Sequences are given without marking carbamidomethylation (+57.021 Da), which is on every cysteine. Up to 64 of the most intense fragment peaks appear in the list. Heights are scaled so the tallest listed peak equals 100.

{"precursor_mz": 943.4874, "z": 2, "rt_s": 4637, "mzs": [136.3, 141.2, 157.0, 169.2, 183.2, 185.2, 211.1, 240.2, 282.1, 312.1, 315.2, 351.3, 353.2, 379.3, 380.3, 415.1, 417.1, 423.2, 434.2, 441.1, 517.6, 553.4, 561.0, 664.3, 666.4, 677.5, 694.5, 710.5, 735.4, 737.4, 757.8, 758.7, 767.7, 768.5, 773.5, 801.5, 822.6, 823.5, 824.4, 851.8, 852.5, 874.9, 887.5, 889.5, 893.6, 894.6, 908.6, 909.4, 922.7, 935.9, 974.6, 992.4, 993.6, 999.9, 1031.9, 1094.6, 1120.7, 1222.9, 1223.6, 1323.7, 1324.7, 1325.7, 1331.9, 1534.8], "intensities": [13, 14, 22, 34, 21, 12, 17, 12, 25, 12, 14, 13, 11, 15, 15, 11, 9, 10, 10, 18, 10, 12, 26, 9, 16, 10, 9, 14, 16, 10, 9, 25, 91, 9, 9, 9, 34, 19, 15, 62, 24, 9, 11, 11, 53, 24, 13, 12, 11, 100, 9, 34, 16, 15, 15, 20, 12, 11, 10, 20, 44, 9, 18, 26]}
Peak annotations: 434.2 y4; 735.4 y7 +ATE; 822.6 y8 +S; 893.6 y9 +A; 992.4 y10 +V; 767.7 y15²⁺; 851.8 y17²⁺ +PA; 185.2 b2 +AL; 282.1 b3 +P; 353.2 b4 +A; 417.1 y4-NH3; 157.0 a2 or y1-H2O; 664.3 y6 or b7; 1222.9 b13 or y12; 1323.7 y13 or b14; 823.5 y8+i
Candidate: ALPAPITETVASATEGAMR
How sure: 99%
Runners-up: nothing close
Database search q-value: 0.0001
Precursor neutral mass: 1884.960 Da
Residues whose order the peaks leave open: A1-L2, P5-T9, A13-E15, G16-R19

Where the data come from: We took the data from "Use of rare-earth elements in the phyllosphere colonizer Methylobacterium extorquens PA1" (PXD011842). The sample was taken from Methylorubrum extorquens PA1. Sample details: strain: PA1; material: bacterial cells. Digested with trypsin. Mass spectrometer Orbitrap Fusion, fragmentation HCD. The fragment scans are low resolution (about ±0.5 m/z).